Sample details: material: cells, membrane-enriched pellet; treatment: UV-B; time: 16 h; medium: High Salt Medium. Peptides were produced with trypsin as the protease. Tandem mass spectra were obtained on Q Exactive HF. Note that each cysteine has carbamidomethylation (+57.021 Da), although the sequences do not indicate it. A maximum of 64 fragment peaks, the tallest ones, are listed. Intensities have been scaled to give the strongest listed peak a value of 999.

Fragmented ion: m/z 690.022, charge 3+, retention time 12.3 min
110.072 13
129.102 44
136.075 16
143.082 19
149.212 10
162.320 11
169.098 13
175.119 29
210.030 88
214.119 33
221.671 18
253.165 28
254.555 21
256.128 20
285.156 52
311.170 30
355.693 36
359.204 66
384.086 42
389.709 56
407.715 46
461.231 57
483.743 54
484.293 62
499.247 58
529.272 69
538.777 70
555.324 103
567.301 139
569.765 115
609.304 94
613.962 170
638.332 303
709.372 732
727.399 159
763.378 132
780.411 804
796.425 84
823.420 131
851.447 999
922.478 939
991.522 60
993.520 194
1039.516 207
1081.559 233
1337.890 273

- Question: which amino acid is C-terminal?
  That is arginine (R).

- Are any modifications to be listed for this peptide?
  Nope.

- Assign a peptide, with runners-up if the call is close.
  KAAAAAAATSSSSAAAAAAAHSPR
Reliability: high

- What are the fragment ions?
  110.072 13 imm H
129.102 44 ?
136.075 16 ?
143.082 19 AA internal
149.212 10 ?
162.320 11 ?
169.098 13 ?
175.119 29 y1
210.030 88 ?
214.119 33 AAA internal
221.671 18 ?
253.165 28 b3-H2O
254.555 21 ?
256.128 20 ?
285.156 52 AAAA internal
311.170 30 ?
355.693 36 b9-NH3 2+
359.204 66 y3
384.086 42 ?
389.709 56 ?
407.715 46 ?
461.231 57 ?
483.743 54 ?
484.293 62 b6
499.247 58 ?
529.272 69 b13-H2O 2+
538.777 70 ?
555.324 103 b7
567.301 139 y5
569.765 115 ?
609.304 94 b15 2+
613.962 170 ?
638.332 303 y6
709.372 732 y7
727.399 159 b9
763.378 132 y8-NH3
780.411 804 y8
796.425 84 b10-H2O
823.420 131 ?
851.447 999 y9
922.478 939 y10
991.522 60 ?
993.520 194 y11
1039.516 207 ?
1081.559 233 ?
1337.890 273 ?

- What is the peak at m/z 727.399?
  m/z 727.399 is assigned as b9, that is, the first 9 residues (KAAAAAAAT), charge 1+.

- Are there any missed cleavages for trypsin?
  Yes: after K1 (1 in all).